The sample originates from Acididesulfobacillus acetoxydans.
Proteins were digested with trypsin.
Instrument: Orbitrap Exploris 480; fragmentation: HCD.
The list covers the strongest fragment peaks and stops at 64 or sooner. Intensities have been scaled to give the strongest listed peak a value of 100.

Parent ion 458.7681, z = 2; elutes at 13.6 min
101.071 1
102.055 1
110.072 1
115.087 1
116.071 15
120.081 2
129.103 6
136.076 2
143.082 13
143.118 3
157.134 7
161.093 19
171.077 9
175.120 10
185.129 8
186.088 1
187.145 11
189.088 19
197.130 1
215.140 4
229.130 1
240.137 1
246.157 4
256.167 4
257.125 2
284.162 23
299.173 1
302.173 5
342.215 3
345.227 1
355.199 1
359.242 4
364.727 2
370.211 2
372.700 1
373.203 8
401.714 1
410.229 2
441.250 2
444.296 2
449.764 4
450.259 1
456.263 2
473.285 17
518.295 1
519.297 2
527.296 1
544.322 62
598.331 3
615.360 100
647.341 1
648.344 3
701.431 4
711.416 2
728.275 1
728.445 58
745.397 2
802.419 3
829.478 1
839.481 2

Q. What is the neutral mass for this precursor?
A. The m/z less the proton mass (1.00728), all multiplied by 2, is 915.522 Da.

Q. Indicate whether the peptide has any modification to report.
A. Nope.

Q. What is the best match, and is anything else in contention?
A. STLAANLAR (confidence 0.99)

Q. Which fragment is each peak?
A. y1 +R 175.120; y2 +A 246.157; y3 +L 359.242; y4 +N 473.285; y5 +A 544.322; y6 +A 615.360; y7 +L 728.445; y7^2 364.727; b2 +ST 189.088; b3 +L 302.173; y2-NH3 229.130; y3-NH3 342.215; y4-NH3 456.263; y5-NH3 527.296; y6-NH3 598.331; y7-NH3 711.416; b2-H2O 171.077; b3-H2O 284.162; b4-H2O 355.199; a2 161.093; prec-H2O^2 449.764; int AA-CO 115.087; int AA 143.082; int LA-CO 157.134; int LA 185.129; int AN 186.088; int TL-CO 187.145; int TL-H2O 197.130; int TL 215.140; int LAA 256.167; int AAN 257.125; int ANL 299.173; int LAAN 370.211